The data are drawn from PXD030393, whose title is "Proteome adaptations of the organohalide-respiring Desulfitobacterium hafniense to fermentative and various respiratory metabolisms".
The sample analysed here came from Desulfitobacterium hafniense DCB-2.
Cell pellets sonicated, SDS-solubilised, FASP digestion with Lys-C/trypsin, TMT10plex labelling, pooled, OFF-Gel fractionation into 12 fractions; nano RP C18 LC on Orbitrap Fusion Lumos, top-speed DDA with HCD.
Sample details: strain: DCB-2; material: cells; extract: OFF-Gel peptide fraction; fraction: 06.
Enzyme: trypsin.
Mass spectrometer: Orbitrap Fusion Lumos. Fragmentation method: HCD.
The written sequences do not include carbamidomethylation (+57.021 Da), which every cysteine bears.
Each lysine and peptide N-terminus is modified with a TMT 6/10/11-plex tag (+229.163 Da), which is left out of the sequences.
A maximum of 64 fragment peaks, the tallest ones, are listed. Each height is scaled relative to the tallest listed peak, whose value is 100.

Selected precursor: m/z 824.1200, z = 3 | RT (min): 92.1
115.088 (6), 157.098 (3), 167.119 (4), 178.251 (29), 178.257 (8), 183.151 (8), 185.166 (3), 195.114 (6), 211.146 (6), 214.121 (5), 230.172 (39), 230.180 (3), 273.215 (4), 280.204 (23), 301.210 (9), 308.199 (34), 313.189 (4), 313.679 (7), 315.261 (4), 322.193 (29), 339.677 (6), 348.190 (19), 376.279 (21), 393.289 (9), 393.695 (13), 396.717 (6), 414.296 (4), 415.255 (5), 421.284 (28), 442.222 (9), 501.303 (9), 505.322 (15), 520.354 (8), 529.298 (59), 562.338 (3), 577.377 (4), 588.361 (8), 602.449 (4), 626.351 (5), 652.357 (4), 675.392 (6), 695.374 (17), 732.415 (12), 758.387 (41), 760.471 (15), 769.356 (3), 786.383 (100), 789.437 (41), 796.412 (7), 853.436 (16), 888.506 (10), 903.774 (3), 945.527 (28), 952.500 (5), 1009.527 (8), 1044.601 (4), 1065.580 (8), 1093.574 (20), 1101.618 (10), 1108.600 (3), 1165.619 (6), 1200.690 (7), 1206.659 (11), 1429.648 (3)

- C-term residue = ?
  K, lysine.

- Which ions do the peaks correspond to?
  m/z 376.279: y1 +K
m/z 505.322: y2 +E
m/z 652.357: y3 +M(ox)
m/z 796.412: y5 +GS
m/z 853.436: y6 +G
m/z 952.500: y7 +V
m/z 1009.527: y8 +G
m/z 1108.600: y9 +V
m/z 1165.619: y10 +G
m/z 301.210: b1 +A
m/z 415.255: b3 +GG
m/z 529.298: b4 +N
m/z 626.351: b5 +P
m/z 786.383: b6 +C
m/z 1093.574: b9 +PPI
m/z 1206.659: b10 +I
m/z 588.361: y3-CH4SO
m/z 675.392: y4-CH4SO
m/z 732.415: y5-CH4SO
m/z 789.437: y6-CH4SO
m/z 888.506: y7-CH4SO
m/z 945.527: y8-CH4SO
m/z 1044.601: y9-CH4SO
m/z 1101.618: y10-CH4SO
m/z 1200.690: y11-CH4SO
m/z 769.356: b6-NH3
m/z 273.215: a1
m/z 501.303: a4
m/z 758.387: a6
m/z 1065.580: a9
m/z 214.121: int GVG
m/z 308.199: int PPI
m/z 313.189: int VGVG
m/z 421.284: int PPII
m/z 520.354: int PPIIV
m/z 577.377: int PPIIVG
m/z 230.172: tag ion

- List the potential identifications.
  AGGNPCPPIIVGVGVGGSM(ox)EK
Estimated confidence: almost certain, 99%
Lower-ranked matches: none

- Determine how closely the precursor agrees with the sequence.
  +10.4 ppm, based on a calculated m/z of 824.1115.

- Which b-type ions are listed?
  b1, b3, b4, b5, b6, b9 and b10.